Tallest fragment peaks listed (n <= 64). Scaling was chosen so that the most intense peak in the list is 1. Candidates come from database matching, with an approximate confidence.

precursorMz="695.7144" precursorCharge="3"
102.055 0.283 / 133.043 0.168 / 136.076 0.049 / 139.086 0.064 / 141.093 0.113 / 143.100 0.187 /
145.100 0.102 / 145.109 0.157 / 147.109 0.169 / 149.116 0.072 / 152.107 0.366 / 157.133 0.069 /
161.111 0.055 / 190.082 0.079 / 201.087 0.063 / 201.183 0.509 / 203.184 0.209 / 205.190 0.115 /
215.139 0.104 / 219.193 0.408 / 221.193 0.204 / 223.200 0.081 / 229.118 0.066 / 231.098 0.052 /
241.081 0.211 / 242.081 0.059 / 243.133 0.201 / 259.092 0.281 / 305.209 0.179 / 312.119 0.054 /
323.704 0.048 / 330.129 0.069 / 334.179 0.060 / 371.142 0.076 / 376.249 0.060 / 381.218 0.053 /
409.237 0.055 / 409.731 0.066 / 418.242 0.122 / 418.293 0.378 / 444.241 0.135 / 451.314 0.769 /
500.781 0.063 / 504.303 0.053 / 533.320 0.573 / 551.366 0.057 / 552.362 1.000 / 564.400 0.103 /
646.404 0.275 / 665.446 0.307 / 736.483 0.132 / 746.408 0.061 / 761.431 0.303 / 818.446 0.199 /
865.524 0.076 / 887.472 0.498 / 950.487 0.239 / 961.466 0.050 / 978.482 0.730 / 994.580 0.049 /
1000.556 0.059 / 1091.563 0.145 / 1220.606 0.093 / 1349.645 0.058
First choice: [iTRAQ8plex]-LDIDGC[Carbamidomethyl]IEEAITK[iTRAQ8plex]
Match probability: 99%
PTMs: an iTRAQ 8-plex tag on the N-terminus, carbamidomethylation on C6 and an iTRAQ 8-plex tag on K13
Elemental formula: C76[13C]14H153N21[15N]2O30S
Intensity explained: 60%
Bond coverage: 12 of 12
Protein's organism: Microcystis aeruginosa
Observed mass: 2084.121 Da
Residues whose order the peaks leave open: none
Peaks accounted for:
y2 552.362
y1 451.314
b6 978.482
b2 533.320
b1 418.293
y3 665.446
b4 761.431
E immonium 102.055
int EE 259.092
b3 646.404
a6 950.487
int EE-H2O 241.081
int IE 243.133
b5 818.446
tag ion 305.209
C(cam) immonium 133.043
b7 1091.563
y4 736.483
int IT 215.139
b8 1220.606
y5 865.524
int EEA 330.129
int DI 229.118
int EA 201.087
b9 1349.645
int EEA-H2O 312.119
int EE-CO 231.098

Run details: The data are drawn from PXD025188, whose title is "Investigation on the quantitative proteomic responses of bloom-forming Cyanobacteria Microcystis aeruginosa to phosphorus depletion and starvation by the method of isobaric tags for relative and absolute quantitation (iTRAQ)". Species of origin: Microcystis aeruginosa. Sample conditions: strain: FACHB-905; material: cells; medium: BG-11 with varied phosphorus; time: 7 days; mixed conditions: phosphorus 5.4 mg/L (2 replicates), 0.054 mg/L (3 replicates), 0 mg/L (3 replicates); fraction: SCX fraction 5. Protease: trypsin. MS/MS on Q Exactive HF, fragmentation by HCD.